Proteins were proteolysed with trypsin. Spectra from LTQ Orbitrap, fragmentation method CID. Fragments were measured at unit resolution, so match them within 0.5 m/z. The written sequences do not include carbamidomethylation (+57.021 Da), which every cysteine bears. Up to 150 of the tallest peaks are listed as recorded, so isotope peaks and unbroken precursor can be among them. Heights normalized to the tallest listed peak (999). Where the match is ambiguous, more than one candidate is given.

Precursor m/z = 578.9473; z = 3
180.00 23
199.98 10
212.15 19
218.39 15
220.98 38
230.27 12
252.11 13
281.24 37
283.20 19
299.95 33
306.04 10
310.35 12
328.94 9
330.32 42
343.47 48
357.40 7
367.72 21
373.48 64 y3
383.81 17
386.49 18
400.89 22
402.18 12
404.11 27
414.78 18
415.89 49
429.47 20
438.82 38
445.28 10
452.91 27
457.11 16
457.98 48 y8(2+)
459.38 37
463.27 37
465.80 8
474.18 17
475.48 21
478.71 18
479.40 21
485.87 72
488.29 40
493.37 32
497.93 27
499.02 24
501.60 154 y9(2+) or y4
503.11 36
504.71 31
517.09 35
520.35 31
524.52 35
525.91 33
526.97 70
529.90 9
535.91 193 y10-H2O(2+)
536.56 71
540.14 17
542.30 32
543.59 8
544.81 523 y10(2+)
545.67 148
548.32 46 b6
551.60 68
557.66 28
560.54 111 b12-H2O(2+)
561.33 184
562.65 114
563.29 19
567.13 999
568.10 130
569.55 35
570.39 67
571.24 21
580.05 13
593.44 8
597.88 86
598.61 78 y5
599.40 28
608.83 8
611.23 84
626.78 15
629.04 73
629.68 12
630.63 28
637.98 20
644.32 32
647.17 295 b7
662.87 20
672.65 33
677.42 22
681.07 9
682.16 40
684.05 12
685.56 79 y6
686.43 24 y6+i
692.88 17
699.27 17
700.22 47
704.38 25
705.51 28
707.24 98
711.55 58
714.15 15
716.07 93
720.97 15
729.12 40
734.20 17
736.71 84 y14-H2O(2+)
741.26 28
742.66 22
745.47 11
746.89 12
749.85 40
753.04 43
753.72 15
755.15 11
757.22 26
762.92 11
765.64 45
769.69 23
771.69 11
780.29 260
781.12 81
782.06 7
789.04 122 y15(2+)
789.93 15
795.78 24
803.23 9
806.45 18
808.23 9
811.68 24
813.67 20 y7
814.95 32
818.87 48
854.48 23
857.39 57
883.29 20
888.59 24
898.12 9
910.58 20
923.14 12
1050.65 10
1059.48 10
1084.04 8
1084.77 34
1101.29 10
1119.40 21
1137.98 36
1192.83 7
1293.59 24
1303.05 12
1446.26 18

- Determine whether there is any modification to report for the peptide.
  None to report.

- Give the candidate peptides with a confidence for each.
  SASSQSVSSTQSPQPTR [99%]

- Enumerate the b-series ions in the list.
  b6 and b7.

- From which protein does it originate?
  Zinc ribbon domain-containing protein (FXB42_00770, A0A5D0WVN0, Acetobacterium wieringae), residues 30 to 46; number of other genes with the same peptide: 2.

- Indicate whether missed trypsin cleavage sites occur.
  No site was missed.